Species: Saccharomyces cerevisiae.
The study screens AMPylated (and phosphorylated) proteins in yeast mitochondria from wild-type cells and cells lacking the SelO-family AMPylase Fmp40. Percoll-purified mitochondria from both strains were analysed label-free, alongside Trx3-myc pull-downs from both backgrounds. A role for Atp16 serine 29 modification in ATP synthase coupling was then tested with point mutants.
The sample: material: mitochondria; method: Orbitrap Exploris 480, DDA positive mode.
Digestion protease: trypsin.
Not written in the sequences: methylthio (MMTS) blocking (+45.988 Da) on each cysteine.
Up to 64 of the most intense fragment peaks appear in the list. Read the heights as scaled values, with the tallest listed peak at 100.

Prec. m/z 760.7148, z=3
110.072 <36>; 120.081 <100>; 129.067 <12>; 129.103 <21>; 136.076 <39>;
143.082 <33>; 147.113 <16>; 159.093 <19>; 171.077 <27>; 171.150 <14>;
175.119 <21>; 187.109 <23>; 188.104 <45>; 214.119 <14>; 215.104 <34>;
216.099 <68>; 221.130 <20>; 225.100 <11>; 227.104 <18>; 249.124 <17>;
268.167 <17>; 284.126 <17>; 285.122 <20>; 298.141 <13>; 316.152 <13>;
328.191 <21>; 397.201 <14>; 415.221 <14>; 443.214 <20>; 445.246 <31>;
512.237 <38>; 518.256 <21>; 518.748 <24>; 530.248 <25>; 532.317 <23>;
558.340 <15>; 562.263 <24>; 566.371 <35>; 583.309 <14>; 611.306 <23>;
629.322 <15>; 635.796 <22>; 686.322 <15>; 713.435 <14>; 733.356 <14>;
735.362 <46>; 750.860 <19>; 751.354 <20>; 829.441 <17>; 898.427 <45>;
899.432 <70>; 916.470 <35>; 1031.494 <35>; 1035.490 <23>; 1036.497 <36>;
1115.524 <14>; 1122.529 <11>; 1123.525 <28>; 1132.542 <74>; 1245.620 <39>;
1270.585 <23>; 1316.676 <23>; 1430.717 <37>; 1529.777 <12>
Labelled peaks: 147.11 y1 +K; 829.44 y7; 415.22 y7^2; 916.47 y8 +S; 1031.49 y9 +D; 1132.54 y10 +T; 1245.62 y11 +L; 1316.68 y12 +A; 1430.72 y13 +N; 1529.78 y14 +V; 216.10 b2 +NT; 751.35 b7; 129.10 y1-18; 899.43 y8-17; 1115.52 y10-17; 285.12 b3-18; 733.36 b7-18; 188.10 a2; 214.12 int. VN; 110.07 Imm-H; 120.08 Imm-F; 136.08 Imm-Y
Top hit: NTSYATLVNALTDSGNFNHLK
Confidence: 0.99
PTMs: none
Elemental formula: C99H154N28O34
Calculated monoisotopic mass: 2279.1182 Da
Mass error: +1.9 ppm
Share of listed intensity explained: 45%
Backbone bonds with an ion: 10 of 20
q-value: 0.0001
Protein: Meiotic sister-chromatid recombination protein 6, mitochondrial (MSC6, Q08818)
Stretches of unproven order: N1-T2, S3-L7, G15-L20